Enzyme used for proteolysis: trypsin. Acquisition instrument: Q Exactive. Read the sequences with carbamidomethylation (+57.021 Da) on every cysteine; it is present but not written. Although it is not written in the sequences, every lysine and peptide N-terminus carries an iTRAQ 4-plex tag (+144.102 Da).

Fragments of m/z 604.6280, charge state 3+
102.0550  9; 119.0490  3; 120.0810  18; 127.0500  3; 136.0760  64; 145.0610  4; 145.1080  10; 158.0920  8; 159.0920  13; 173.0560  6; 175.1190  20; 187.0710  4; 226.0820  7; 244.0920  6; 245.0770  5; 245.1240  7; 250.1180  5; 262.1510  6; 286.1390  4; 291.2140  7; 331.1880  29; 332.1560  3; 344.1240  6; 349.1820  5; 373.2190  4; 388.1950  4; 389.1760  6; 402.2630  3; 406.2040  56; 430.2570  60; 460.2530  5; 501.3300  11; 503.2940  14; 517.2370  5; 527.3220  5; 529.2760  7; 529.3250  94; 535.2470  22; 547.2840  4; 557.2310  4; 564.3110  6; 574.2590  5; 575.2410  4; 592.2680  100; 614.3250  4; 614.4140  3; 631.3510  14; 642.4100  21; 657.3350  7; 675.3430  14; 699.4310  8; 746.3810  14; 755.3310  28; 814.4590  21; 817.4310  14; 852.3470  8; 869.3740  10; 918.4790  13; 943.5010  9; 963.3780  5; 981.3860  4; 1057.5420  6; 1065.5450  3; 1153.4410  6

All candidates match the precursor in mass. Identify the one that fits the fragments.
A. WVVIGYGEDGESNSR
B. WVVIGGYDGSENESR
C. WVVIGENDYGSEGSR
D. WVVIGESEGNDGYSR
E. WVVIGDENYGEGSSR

Answer: E (WVVIGDENYGEGSSR). A count of matched b and y ions gives 9 for A, 8 for B, 12 for C, 8 for D and 17 for E.

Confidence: 0.99
Matched peaks: 102.0550 Imm-E, 127.0500 internal-GS-H2O, 136.0760 Imm-Y, 145.0610 internal-GS, 145.1080 tag ion, 158.0920 y1-NH3, 159.0920 Imm-W, 173.0560 internal-GD, 175.1190 y1, 187.0710 internal-GE, 226.0820 internal-EN-H2O, 244.0920 internal-EN, 245.0770 internal-DE, 245.1240 y2-NH3, 262.1510 y2, 286.1390 internal-IGD, 331.1880 b1, 332.1560 y3-NH3, 349.1820 y3, 388.1950 y4-H2O, 389.1760 y4-NH3, 402.2630 a2, 406.2040 y4, 430.2570 b2, 501.3300 a3, 517.2370 y5-H2O, 529.3250 b3, 535.2470 y5, 557.2310 y10++, 574.2590 y6-H2O, 575.2410 y6-NH3, 592.2680 y6, 614.4140 a4, 642.4100 b4, 699.4310 b5, 755.3310 y7, 814.4590 b6, 852.3470 y8-NH3, 869.3740 y8, 943.5010 b7, 981.3860 y9-NH3, 1057.5420 b8, 1153.4410 y11-NH3